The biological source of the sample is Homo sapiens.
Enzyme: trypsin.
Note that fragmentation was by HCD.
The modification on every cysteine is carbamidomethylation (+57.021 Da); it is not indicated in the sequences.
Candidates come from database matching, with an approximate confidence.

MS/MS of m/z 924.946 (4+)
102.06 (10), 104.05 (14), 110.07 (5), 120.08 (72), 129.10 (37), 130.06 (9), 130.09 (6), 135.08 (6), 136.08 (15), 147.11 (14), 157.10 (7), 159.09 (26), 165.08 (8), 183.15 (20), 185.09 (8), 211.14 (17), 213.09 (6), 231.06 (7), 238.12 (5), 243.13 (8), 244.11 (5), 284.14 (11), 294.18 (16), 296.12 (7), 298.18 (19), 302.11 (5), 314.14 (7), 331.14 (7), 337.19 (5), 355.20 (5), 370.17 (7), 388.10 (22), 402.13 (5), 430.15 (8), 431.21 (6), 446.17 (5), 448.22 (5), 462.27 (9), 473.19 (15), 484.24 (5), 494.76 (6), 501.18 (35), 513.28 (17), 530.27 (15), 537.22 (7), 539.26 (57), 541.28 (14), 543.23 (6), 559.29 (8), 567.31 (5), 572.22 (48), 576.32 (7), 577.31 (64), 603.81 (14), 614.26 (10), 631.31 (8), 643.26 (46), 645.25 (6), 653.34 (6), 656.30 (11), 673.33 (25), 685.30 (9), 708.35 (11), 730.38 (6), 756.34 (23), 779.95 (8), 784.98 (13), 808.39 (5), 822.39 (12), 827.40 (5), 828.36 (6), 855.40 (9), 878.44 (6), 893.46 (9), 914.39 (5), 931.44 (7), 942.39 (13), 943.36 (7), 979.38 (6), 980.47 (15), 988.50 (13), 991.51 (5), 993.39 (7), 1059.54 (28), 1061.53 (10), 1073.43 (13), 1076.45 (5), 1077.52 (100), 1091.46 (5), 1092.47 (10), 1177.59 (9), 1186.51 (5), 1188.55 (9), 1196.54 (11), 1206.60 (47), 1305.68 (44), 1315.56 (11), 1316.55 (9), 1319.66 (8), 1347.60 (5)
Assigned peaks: 147.11 y1 +K | 294.18 y2 +F | 577.31 y4 +PW | 708.35 y5 +M | 822.39 y6 +N | 980.47 y8 +SA | 1077.52 y9 +P | 539.26 y9^2 | 1196.54 y21^2 | 462.27 b4 | 576.32 b5 +N | 337.19 b6^2 +P | 988.50 b9 +DTV | 494.76 b9^2 | 1059.54 b10 +A | 530.27 b10^2 | 603.81 b11^2 +F | 1305.68 b12 +V | 653.34 b12^2 | 129.10 y1-H2O | 130.09 y1-NH3 | 1188.55 y10-H2O | 559.29 b5-NH3 | 157.10 int. PS-CO | 183.15 int. PI-CO | 185.09 int. PS | 211.14 int. PI | 213.09 int. PD | 243.13 int. LE | 244.11 int. GW | 284.14 int. PW | 296.12 int. PDT-H2O | 298.18 int. PIS | 302.11 int. WN(+0.98) | 314.14 int. PDT | 331.14 int. SGW | 355.20 int. PISG | 370.17 int. PSAN | 402.13 int. N(+0.98)GDN | 431.21 int. PWF | 446.17 int. SGWN(+0.98) | 448.22 int. IGYN | 484.24 int. PDTVA | 541.28 int. PISGW | 631.31 int. PDTVAF | 656.30 int. PISGWN(+0.98) | 102.06 immonium E | 104.05 immonium M | 120.08 immonium F | 136.08 immonium Y | 159.09 immonium W
Potential peptides:
1. KIGYNPDTVAFVPISGWN(+0.98)GDNMLEPSANMPWFK, probability 80%
2. KIGYNPDTVAFVPISGWNGDN(+0.98)MLEPSANMPWFK, probability 15%
Measured neutral mass: 3695.755 Da